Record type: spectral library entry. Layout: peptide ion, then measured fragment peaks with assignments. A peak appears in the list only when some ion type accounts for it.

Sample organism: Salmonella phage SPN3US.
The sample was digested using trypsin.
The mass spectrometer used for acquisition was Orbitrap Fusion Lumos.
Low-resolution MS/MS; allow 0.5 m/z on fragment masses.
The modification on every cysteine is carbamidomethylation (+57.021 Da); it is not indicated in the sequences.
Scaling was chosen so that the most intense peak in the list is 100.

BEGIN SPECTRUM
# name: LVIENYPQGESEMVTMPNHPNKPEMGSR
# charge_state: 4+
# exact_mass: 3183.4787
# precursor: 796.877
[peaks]
104.19 8% [immonium M]; 110.11 6% [immonium H]; 136.12 9% [immonium Y]; 185.22 33% [a2]; 213.21 31% [b2]; 244.14 17% [y2-H2O]; 326.24 7% [b3]; 338.86 6% [y6++]; 450.24 7% [y4]; 455.31 9% [b4];
508.17 9% [y9++ or b9++]; 569.26 9% [b5]; 676.29 15% [y6]; 682.52 100% [y12++]; 715.32 9% [b6-NH3]; 732.36 16% [b6]; 747.74 13% [y13++]; 818.57 51% [y22+++]; 847.77 22% [y15++]; 913.52 34% [y16++];
978.06 9% [y17++]; 1015.41 28% [y9]; 1016.40 13% [y9 isotope]; 1021.57 17% [y18++]; 1114.66 16% [y20++]; 1227.19 7% [y22++]
END SPECTRUM
Reliability: very strong

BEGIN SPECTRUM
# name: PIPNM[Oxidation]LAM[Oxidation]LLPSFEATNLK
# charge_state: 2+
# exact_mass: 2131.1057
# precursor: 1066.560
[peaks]
129.09 15% [y1-H2O]; 147.16 11% [y1]; 183.21 27% [a2]; 211.09 17% [b2]; 260.18 9% [y2]; 357.20 10% [y3-NH3]; 374.18 25% [y3]; 375.17 8% [y3 isotope]; 475.24 20% [y4]; 546.29 24% [y5];
547.31 8% [y5 isotope]; 675.35 10% [y6]; 690.24 17% [y12++]; 1006.43 100% [y9]; 1119.51 22% [y10]; 1232.56 8% [y11]
END SPECTRUM
Reliability: very strong